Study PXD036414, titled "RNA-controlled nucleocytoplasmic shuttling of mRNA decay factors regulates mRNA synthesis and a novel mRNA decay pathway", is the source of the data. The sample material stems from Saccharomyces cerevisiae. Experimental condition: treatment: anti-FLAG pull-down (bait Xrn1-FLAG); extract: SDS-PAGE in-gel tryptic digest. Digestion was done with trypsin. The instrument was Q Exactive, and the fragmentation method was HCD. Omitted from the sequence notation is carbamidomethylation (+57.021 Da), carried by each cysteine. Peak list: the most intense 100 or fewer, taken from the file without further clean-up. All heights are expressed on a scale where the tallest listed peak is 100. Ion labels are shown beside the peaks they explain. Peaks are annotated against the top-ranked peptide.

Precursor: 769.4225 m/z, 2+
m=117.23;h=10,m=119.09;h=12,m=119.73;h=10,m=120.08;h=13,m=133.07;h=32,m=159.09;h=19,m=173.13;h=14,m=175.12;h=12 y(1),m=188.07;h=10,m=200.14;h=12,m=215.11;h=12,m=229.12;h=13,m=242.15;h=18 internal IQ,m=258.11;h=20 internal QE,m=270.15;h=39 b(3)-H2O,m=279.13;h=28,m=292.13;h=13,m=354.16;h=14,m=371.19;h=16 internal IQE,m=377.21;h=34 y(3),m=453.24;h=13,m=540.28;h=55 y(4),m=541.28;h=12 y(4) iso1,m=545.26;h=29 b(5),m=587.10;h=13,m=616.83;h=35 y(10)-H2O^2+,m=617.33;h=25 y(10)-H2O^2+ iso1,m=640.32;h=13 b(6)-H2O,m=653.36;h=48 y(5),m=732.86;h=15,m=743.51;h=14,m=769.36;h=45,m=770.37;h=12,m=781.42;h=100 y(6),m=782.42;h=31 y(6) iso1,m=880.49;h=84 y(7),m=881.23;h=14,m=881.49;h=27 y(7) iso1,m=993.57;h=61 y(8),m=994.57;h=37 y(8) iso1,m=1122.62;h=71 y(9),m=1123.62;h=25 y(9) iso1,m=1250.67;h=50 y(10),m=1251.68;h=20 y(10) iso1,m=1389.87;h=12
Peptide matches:
- SSIQELVQLYTTR - highly likely, 90%
Mods: none
Elemental formula: C67H112N18O23
Mass error: +10.2 ppm
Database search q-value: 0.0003
Source protein: Importin alpha re-exporter (CSE1, P33307)
Organism: Saccharomyces cerevisiae
Observed mass: 1536.830 Da